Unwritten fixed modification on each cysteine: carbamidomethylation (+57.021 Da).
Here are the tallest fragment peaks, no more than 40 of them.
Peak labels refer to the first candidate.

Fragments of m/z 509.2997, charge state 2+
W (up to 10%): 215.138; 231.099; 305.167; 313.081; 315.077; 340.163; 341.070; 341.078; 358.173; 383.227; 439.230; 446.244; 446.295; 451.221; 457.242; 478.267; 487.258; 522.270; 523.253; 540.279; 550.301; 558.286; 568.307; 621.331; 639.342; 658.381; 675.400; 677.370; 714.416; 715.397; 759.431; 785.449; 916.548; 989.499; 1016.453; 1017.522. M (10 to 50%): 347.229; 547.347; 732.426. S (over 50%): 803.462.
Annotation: b2 (215.138) | y3 (347.229) | int. AGQT (358.173) | y4 (446.295) | y5 (547.347) | y6-NH3 (658.381) | y6 (675.400) | y7-H2O (714.416) | y7-NH3 (715.397) | y7 (732.426) | y8-H2O (785.449) | y8 (803.462) | y9 (916.548)
Putative peptide: TLAGQTVTVK 0.99
Mods: none
Molecular formula: C44H80N12O15
Calculated monoisotopic mass: 1016.5866 Da
Precursor error: -1.7 ppm
Cleavages seen: 7 of 9
Protein match: Large ribosomal subunit protein uL6 (rplF, B8H4E9)
Precursor neutral mass: 1016.585 Da
Stretches of unproven order: T8-K10

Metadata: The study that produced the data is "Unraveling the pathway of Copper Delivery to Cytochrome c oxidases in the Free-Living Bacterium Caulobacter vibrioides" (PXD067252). The sample was obtained from Caulobacter vibrioides NA1000. The sample: strain: NA1000; material: whole cells. The proteins had been digested by trypsin. Data acquired on timsTOF Pro.